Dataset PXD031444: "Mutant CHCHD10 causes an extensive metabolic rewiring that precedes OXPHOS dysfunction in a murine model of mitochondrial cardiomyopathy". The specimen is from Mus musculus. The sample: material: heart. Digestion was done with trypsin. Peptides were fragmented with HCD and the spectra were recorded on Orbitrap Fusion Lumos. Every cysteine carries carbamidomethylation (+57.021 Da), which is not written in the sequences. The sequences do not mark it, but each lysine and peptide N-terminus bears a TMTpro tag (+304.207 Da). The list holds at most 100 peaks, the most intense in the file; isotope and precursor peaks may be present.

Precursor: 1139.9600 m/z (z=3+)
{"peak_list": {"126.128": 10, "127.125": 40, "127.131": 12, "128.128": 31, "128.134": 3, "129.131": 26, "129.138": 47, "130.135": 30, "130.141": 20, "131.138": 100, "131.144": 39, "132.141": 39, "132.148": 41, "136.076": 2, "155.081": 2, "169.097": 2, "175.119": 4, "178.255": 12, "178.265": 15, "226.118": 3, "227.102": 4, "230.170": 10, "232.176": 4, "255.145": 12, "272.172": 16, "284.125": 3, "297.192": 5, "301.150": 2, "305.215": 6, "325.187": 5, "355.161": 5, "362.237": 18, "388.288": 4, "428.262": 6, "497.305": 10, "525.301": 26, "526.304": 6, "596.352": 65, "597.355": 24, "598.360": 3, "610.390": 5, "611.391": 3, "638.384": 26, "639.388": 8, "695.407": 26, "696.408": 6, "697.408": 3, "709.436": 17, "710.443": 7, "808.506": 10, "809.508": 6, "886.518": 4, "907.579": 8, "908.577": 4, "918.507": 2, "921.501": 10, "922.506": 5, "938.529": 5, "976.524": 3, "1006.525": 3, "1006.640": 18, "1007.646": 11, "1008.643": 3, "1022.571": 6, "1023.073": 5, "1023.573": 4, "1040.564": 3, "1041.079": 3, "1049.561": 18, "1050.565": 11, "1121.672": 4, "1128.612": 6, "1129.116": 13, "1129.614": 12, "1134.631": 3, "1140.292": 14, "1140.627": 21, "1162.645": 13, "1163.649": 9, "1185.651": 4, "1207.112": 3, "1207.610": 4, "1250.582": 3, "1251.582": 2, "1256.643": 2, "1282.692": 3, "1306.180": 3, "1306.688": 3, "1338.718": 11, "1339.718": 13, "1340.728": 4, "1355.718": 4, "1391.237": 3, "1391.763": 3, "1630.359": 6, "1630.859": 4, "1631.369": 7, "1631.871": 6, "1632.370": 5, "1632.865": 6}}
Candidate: GYLGPEQLPDCLKGCDVVVIPAGVPR (confident)
Elemental formula: C140[13C]14H251N35[15N]4O43S2; Theoretical neutral mass: 3416.8445 Da; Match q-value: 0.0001; Protein match: Malate dehydrogenase, mitochondrial (Mdh2, P08249); Position in protein: 79-104; Taxon: Mus musculus; Precursor neutral mass: 3416.858 Da; Residues whose order the peaks leave open: P5-E6, P9-D10, C11-K13, G14-C15, P21-A22, G23-V24
Fragment assignments: 175.119 [y1], 272.172 [y2], 428.262 [y4], 596.352 [y6], 709.436 [y7], 808.506 [y8], 907.579 [y9], 1006.640 [y10], 1121.672 [y11], 1338.718 [y13], 1022.571 [y16²⁺], 1128.612 [y18²⁺], 362.237 [b1], 525.301 [b2], 638.384 [b3], 695.407 [b4], 921.501 [b6], 1049.561 [b7], 1162.645 [b8], 255.145 [y2-NH3], 497.305 [a2], 610.390 [a3], 155.081 [int GP], 169.097 [int PA], 226.118 [int PAG], 227.102 [int PE], 284.125 [int GPE], 325.187 [int PAGV], 355.161 [int PEQ], 918.507 [int PDCLK], 136.076 [imm Y], 305.215 [tag ion], 126.128 [tag reporter], 127.125 [tag reporter], 127.131 [tag reporter], 128.128 [tag reporter], 128.134 [tag reporter], 129.131 [tag reporter], 129.138 [tag reporter], 130.135 [tag reporter], 130.141 [tag reporter], 131.138 [tag reporter], 131.144 [tag reporter], 132.141 [tag reporter], 132.148 [tag reporter], 526.304 [b2 13C], 597.355 [y6 13C], 598.360 [y6 13C2], 611.391 [a3 13C], 639.388 [b3 13C], 696.408 [b4 13C], 697.408 [b4 13C2], 710.443 [y7 13C], 809.508 [y8 13C], 908.577 [y9 13C], 922.506 [b6 13C], 1007.646 [y10 13C], 1008.643 [y10 13C2], 1023.073 [y16²⁺ 13C], 1023.573 [y16²⁺ 13C2], 1050.565 [b7 13C], 1129.116 [y18²⁺ 13C], 1129.614 [y18²⁺ 13C2], 1163.649 [b8 13C], 1339.718 [y13 13C], 1340.728 [y13 13C2]